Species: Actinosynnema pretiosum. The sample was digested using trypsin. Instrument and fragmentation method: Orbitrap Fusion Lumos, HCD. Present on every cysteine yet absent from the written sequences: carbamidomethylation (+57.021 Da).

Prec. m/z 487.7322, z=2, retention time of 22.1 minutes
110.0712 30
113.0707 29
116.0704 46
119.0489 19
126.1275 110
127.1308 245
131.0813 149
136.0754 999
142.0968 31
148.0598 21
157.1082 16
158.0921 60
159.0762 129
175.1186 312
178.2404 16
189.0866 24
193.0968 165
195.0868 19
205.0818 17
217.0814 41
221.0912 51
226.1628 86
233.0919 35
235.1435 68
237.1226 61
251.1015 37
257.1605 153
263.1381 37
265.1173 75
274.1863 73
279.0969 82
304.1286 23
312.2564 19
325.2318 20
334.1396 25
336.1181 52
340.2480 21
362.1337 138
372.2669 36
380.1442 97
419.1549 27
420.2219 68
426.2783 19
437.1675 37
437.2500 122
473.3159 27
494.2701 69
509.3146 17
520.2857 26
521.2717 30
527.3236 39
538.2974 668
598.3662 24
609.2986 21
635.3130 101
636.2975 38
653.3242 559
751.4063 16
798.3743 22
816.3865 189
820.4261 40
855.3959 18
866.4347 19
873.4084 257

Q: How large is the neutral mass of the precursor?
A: (m/z − 1.00728) × 2 = 973.450 Da.

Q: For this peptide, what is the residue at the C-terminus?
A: R, arginine.

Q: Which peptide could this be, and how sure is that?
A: TGYDTYVR - 99%

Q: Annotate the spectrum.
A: a2 131.0813, Y immonium 136.0754, y1-H2O 157.1082, y1-NH3 158.0921, b2 159.0762, y1 175.1186, DT-CO internal 189.0866, GY-CO internal 193.0968, DT internal 217.0814, GY internal 221.0912, YV-CO internal 235.1435, TY-CO internal 237.1226, YD-CO internal 251.1015, y2-NH3 257.1605, YV internal 263.1381, TY internal 265.1173, y2 274.1863, YD internal 279.0969, b3-H2O 304.1286, GYD internal 336.1181, YDT-H2O internal 362.1337, YDT internal 380.1442, b4-H2O 419.1549, y3-NH3 420.2219, b4 437.1675, y3 437.2500, y4-H2O 520.2857, y4-NH3 521.2717, y4 538.2974, y5-H2O 635.3130, y5-NH3 636.2975, y5 653.3242, y6-H2O 798.3743, y6 816.3865, y7-H2O 855.3959, y7 873.4084

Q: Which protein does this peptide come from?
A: FAD-dependent oxidoreductase (KCV87_04040, A0A1U9Y7R3), residues 344 to 351.

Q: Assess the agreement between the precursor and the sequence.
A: Since the calculated m/z is 487.7325, the error works out to -0.7 ppm.

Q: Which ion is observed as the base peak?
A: The ion observed at m/z 136.0754 is Y immonium. It represents the immonium ion of tyrosine.